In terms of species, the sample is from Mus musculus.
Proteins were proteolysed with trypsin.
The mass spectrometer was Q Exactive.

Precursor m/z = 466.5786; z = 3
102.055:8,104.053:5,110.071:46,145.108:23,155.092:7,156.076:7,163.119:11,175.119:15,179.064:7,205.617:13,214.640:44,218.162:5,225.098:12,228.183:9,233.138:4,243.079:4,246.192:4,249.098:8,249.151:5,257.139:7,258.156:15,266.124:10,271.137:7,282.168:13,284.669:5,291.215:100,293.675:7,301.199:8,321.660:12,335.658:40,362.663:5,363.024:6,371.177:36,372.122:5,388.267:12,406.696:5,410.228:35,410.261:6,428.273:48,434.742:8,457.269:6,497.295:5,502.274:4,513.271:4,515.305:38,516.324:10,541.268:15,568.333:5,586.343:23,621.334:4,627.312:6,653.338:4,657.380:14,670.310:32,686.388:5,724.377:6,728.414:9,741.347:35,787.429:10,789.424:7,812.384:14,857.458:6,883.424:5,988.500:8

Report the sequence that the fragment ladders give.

Precursor m/z 466.5786 at 3+ works out to 1396.714 Da neutral mass.

The y series is read from the C-terminus and starts from water plus a proton (19.018):
y1 291.215: +272.197 = K(+144.10)
y2 428.273: +137.058 = H
y3 515.305: +87.032 = S
y4 586.343: +71.038 = A
y5 657.380: +71.037 = A
y6 728.414: +71.034 = A
y7 857.458: +129.044 = E
y8 988.500: +131.042 = M
Step from the final y ion to the whole peptide (MH+): 409.22 = perhaps H + Q, after taking off the terminal +144.10 (order unknown)

b series read N-terminus first; origin at a proton (1.007):
b1 282.168: +281.161 = H with the terminal +144.10
b2 410.228: +128.060 = Q
b3 541.268: +131.040 = M
b4 670.310: +129.042 = E
b5 741.347: +71.037 = A
b6 812.384: +71.037 = A
b7 883.424: +71.040 = A
Difference between MH+ less water and the last b ion: 496.29 = an unassigned stretch

Match = (+144.10)-HQMEAAASHK(+144.10), mass (calc.) = 1396.713 Da.

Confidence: 0.99
Explained peaks:
| m/z | ion |
|---|---|
| 291.215 | y1 |
| 428.273 | y2 |
| 110.071 | imm(H) |
| 214.640 | y2++ |
| 335.658 | b4++ |
| 515.305 | y3 |
| 371.177 | b5++ |
| 410.228 | b2 |
| 741.347 | b5 |
| 670.310 | b4 |
| 145.108 | intact tag |
| 586.343 | y4 |
| 258.156 | y3++ |
| 541.268 | b3 |
| 657.380 | y5 |
| 812.384 | b6 |
| 205.617 | b2++ |
| 282.168 | b1 |
| 225.098 | internal-SH |
| 728.414 | y6 |
| 988.500 | y8 |
| 102.055 | imm(E) |
| 293.675 | y4++ |
| 271.137 | b3++ |
| 857.458 | y7 |
| 410.261 | y2-H2O |
| 104.053 | imm(M) |
| 497.295 | y3-H2O |
| 883.424 | b7 |
| 406.696 | b6++ |
| 568.333 | y4-H2O |
| 249.151 | y3-H2O++ |
| 362.663 | b5-NH3++ |
| 284.669 | y4-H2O++ |
| 513.271 | a3 |